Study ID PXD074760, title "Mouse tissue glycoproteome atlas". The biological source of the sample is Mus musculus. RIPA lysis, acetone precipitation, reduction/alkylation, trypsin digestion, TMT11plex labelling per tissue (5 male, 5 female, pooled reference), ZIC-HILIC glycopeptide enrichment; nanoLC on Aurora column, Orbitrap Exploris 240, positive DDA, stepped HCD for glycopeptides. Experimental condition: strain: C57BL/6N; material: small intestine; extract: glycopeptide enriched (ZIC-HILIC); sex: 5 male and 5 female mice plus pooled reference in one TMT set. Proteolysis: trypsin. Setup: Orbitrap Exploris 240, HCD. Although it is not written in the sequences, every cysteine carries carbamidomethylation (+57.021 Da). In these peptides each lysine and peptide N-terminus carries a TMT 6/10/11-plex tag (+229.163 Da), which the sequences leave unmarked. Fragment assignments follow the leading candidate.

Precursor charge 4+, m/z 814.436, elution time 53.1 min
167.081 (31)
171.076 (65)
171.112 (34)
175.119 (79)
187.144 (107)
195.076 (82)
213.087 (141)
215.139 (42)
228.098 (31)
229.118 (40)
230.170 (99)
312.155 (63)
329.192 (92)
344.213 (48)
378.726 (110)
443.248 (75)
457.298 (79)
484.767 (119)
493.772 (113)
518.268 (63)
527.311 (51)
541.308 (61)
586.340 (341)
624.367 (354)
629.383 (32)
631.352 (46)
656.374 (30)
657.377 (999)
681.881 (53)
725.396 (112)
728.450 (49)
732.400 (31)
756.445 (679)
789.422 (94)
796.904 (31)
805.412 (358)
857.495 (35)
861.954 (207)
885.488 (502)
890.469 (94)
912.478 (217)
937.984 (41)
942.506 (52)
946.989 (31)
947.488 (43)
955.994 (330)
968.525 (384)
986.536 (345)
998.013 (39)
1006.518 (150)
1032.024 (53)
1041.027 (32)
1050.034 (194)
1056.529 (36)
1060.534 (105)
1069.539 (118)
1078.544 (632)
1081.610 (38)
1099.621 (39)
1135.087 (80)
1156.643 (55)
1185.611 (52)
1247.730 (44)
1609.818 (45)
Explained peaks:
* 175.12 = y1 +R
* 518.27 = y4 +TQN
* 631.35 = y5 +L
* 732.40 = y6 +T
* 789.42 = y7 +G
* 890.47 = y8 +T
* 1247.73 = y9 +K
* 624.37 = y9²⁺
* 681.88 = y10²⁺ +D
* 725.40 = y11²⁺ +S
* 1609.82 = y12 +C
* 805.41 = y12²⁺
* 861.95 = y13²⁺ +I
* 912.48 = y14²⁺ +T
* 955.99 = y15²⁺ +S
* 1006.52 = y16²⁺ +T
* 1050.03 = y17²⁺ +S
* 1078.54 = y18²⁺ +G
* 1135.09 = y19²⁺ +L
* 1185.61 = y20²⁺ +T
* 344.21 = b1 +N
* 457.30 = b2 +L
* 586.34 = b3 +E
* 657.38 = b4 +A
* 756.45 = b5 +V
* 885.49 = b6 +E
* 986.54 = b7 +T
* 1099.62 = b8 +L
* 1156.64 = b9 +G
* 796.90 = y12-NH3²⁺
* 946.99 = y15-H2O²⁺
* 947.49 = y15-NH3²⁺
* 998.01 = y16-NH3²⁺
* 1041.03 = y17-H2O²⁺
* 1069.54 = y18-H2O²⁺
* 968.53 = b7-H2O
* 1081.61 = b8-H2O
* 629.38 = a4
* 728.45 = a5
* 857.50 = a6
* 171.11 = int AV
* 187.14 = int TL-CO
* 215.14 = int TL
* 229.12 = int VE
* 443.25 = int VETL
* 230.17 = cleaved tag
Top candidate: NLEAVETLGSTSTICSDKTGTLTQNR (99%)
Mods: only the fixed ones | Explained intensity: 86% | Bonds covered: 23 of 25 | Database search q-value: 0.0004 | Observed mass: 3253.715 Da | Residues the ladder does not order: T23-N25